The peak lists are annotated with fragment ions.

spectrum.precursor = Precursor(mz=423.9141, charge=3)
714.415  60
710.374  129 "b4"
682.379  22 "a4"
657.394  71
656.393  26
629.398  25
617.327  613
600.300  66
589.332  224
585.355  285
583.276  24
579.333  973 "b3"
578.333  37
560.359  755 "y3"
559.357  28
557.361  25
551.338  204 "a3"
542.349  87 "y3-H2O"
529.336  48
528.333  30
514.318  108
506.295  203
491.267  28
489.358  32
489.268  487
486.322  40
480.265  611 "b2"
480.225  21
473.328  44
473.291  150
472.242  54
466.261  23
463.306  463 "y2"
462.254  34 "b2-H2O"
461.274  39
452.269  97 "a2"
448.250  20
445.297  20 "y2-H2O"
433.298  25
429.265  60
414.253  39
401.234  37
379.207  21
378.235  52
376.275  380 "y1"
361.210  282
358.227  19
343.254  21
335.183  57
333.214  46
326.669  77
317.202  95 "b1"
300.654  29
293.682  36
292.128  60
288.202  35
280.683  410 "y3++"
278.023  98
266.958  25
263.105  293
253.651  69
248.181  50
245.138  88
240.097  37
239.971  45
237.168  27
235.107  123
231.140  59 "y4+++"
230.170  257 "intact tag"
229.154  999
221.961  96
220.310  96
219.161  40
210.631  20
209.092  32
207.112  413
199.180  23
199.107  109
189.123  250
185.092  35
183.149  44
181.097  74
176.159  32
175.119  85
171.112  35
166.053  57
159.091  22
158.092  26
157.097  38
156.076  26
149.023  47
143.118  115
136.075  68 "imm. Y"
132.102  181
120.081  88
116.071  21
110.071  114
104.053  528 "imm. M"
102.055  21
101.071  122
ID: [+229.1629]-SYVMPSK[+229.1629] (99%)
Modified residues: a TMT 6/10/11-plex tag on the N-terminus and a TMT 6/10/11-plex tag on K7; Molecular formula: C52[13C]8H98N10[15N]2O15S; Share of listed intensity explained: 40%; Bonds covered: 6 of 6; Source protein: SPOR domain-containing protein (DQK91_08270, A0A6P1ZHC5); Measured neutral mass: 1268.720 Da; Stretches of unproven order: none

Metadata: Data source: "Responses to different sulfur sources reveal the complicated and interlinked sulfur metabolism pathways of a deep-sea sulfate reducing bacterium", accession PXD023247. Origin (species): Oceanidesulfovibrio marinus. Experimental condition: run type: fraction series; strain: CS1; material: cells. For digestion, trypsin was used. Run on Q Exactive Plus, fragmented with HCD.